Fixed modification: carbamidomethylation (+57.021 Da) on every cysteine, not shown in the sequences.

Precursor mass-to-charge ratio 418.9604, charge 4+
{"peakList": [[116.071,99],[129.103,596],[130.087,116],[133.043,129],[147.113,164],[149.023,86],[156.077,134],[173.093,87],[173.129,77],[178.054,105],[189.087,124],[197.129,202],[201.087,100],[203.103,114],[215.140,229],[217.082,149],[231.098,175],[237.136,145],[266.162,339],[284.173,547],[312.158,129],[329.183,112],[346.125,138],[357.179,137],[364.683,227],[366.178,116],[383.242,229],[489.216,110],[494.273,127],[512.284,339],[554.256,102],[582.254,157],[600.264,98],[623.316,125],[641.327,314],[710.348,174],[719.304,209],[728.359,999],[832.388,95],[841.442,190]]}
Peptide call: IKAECTEISEEVHK
Estimated probability: 99%
PTMs: only the fixed ones
Monoisotopic mass: 1671.8138 Da
Intensity explained: 77%
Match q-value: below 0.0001
Observed mass: 1671.812 Da
Assigned peaks: [(129.103, "y1-H2O"), (130.087, "y1-NH3"), (133.043, "imm(C(cam))"), (147.113, "y1"), (173.093, "int. AE-CO"), (189.087, "int. SE-CO"), (201.087, "int. AE"), (203.103, "int. TE-CO"), (217.082, "int. SE"), (231.098, "int. TE"), (237.136, "int. VH"), (266.162, "y2-H2O"), (284.173, "y2"), (329.183, "int. KAE"), (346.125, "int. SEE"), (364.683, "y6²⁺"), (366.178, "int. EVH"), (383.242, "y3"), (489.216, "int. KAEC"), (494.273, "y4-H2O"), (512.284, "y4"), (623.316, "y5-H2O"), (641.327, "y5"), (710.348, "y6-H2O"), (728.359, "y6"), (832.388, "b7"), (841.442, "y7")]

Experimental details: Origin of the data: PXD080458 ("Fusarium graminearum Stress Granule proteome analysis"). The sample originates from Fusarium graminearum. Sample details: extract: stress granule-enriched fraction. Enzyme: trypsin. The instrument used was Q Exactive.